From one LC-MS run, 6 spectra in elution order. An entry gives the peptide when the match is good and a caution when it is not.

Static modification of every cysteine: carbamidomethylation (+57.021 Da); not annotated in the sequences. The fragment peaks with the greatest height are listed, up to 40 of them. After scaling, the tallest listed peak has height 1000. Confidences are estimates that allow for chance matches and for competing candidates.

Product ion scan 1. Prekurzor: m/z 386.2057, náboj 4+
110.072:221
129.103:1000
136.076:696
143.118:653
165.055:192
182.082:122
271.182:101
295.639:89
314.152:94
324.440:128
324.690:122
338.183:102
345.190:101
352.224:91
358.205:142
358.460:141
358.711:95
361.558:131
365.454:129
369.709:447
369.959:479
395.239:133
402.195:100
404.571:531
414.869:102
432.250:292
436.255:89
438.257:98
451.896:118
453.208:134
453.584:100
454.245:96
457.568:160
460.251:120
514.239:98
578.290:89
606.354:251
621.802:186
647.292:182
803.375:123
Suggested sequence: GLKSKSHGVGHDRY at M+1 - secure, 99%
Chemical formula: C66H105N23O20
Organism: Homo sapiens
Peak labels: 110.072: imm. H; 136.076: imm. Y; 143.118: a2; 182.082: y1; 295.639: y4++; 314.152: y8+++; 338.183: y2; 402.195: y7++; 414.869: y11+++; 453.208: y3; 457.568: y12+++; 514.239: y9++; 578.290: y10++; 621.802: y11++; 647.292: y5; 803.375: y7

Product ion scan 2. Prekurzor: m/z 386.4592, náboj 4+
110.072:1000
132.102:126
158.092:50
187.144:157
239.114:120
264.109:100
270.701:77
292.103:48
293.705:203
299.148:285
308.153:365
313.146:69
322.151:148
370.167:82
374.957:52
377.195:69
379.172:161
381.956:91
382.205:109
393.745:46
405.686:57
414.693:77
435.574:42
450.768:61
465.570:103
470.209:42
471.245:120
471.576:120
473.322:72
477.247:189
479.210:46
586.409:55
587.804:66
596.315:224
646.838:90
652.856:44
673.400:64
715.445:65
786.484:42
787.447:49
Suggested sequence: HTIN[Ammonia-loss]GHNAEVRKAL - favoured, 70%; or other - outside chance, 30%
Peak labels: 110.072: imm. H; 132.102: y1; 239.114: b2; 292.103: internal N[Ammonia-loss]GH; 293.705: y5++; 313.146: b6-H2O++; 322.151: b6++; 370.167: b7-H2O++; 379.172: b7++; 381.956: precursor-H2O++++; 382.205: precursor-NH3++++; 393.745: y7++; 405.686: b8-H2O++; 414.693: b8++; 435.574: y12+++; 450.768: y8++; 470.209: b9-H2O++; 471.245: b13+++; 471.576: b13+++ iso1; 479.210: b9++; 586.409: y5; 587.804: y11-NH3++; 596.315: y11++; 652.856: y12++; 715.445: y6; 786.484: y7

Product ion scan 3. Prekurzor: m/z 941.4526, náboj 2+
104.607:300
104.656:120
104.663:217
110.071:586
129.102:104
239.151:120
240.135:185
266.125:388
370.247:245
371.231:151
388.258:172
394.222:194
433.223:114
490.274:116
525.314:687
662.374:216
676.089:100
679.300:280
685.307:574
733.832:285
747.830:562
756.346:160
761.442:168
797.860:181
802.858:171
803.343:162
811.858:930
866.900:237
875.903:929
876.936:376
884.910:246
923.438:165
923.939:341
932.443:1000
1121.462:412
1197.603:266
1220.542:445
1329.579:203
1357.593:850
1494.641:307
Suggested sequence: EFRHDSGYEVHHQKL - secure, 99%
Chemical formula: C83H120N26O25
Precursor mass error: -0.6 ppm
Organism: Homo sapiens
Peptide ends: one end was not made by the enzyme
Peak labels: 110.071: imm. H; 266.125: internal HQ; 370.247: y3-H2O; 371.231: y3-NH3; 388.258: y3; 394.222: internal HQK; 433.223: b3; 525.314: y4; 662.374: y5; 679.300: b11++; 685.307: b5; 747.830: b12++; 761.442: y6; 802.858: b13-H2O++; 803.343: b13-NH3++; 811.858: b13++; 866.900: b14-H2O++; 875.903: b14++; 876.936: y14++; 932.443: precursor-H2O++; 1121.462: b9; 1197.603: y10; 1220.542: b10; 1357.593: b11; 1494.641: b12

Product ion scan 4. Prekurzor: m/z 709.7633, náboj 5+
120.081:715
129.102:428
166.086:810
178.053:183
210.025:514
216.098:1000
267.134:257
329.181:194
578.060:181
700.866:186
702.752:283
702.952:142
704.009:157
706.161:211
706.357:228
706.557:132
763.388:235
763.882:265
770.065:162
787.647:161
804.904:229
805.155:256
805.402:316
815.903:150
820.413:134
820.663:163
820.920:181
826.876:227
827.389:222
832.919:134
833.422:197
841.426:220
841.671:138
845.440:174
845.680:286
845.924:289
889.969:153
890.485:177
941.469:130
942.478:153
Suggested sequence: TNLTQGAKEHEEAENITEGKKKPTKTPQMGTF at M+1 - uncertain, 60%; or other - uncertain, 40%
Peak labels: 120.081: imm. F; 166.086: y1; 216.098: b2; 267.134: y2; 329.181: b3; 706.161: precursor-NH3^5; 706.357: precursor-NH3^5 iso1; 706.557: precursor-NH3^5 iso2; 826.876: b15++; 845.440: b23+++; 889.969: y16++

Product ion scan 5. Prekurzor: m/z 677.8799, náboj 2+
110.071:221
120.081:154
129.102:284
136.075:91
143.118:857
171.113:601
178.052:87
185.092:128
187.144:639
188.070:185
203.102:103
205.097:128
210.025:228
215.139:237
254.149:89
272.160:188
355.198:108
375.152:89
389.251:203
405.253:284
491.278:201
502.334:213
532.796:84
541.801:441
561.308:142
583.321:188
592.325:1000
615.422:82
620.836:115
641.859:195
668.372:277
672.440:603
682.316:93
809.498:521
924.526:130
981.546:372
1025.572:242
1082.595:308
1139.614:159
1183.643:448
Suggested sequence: AVTTGDHGIIRTL at M+1 - secure, 99%
Chemical formula: C58H100N18O19
Organism: Homo sapiens
Peak labels: 110.071: imm. H; 143.118: a2; 171.113: b2; 185.092: internal TT-H2O; 203.102: internal TT; 215.139: y2-H2O; 254.149: b3-H2O; 272.160: b3; 355.198: b4-H2O; 375.152: internal TTGD; 389.251: y3; 405.253: y7++; 491.278: y9++; 502.334: y4; 532.796: y10-H2O++; 541.801: y10++; 561.308: b11++; 583.321: y11-H2O++; 592.325: y11++; 615.422: y5; 641.859: y12++; 668.372: precursor-H2O++; 672.440: y6; 682.316: b7; 809.498: y7; 924.526: y8; 981.546: y9; 1082.595: y10; 1183.643: y11

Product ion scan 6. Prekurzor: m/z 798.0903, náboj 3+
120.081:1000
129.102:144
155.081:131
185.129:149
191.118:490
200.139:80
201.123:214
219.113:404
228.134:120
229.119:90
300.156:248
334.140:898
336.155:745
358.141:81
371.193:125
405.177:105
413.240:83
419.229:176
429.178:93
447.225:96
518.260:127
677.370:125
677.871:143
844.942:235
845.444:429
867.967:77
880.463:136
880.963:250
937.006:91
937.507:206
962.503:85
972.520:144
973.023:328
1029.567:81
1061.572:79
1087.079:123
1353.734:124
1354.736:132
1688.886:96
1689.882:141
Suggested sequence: FADIALAPMEAAKVRIQTQPGY at M+2 - probable, 90%
Chemical formula: C108H172N28O31S
Organism: Homo sapiens
Peak labels: 120.081: imm. F; 155.081: internal PG; 185.129: internal IA; 191.118: a2; 200.139: internal AK; 201.123: internal DI-CO; 219.113: b2; 229.119: internal DI; 300.156: internal ADI; 334.140: b3; 336.155: y3; 358.141: internal PME; 371.193: internal ADIA; 413.240: internal DIAL; 419.229: a4; 429.178: internal APME; 447.225: b4; 518.260: b5; 844.942: y15++; 845.444: y15++ iso1; 880.463: y16++; 880.963: y16++ iso1; 937.006: y17++; 937.507: y17++ iso1; 962.503: y8; 972.520: y18++; 973.023: y18++ iso1; 1061.572: y9; 1688.886: y15; 1689.882: y15 iso1

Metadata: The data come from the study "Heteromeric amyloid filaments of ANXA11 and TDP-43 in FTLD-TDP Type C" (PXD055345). In terms of species, the sample is from Homo sapiens. The sample: material: prefrontal cortex, sarkosyl-insoluble filament extract; clinical group: FTLD-TDP type C; extract: sarkosyl-insoluble, chymotrypsin digest; fraction: 3. Proteins were subjected to digestion with chymotrypsin. Run on Q Exactive Plus, fragmented with HCD.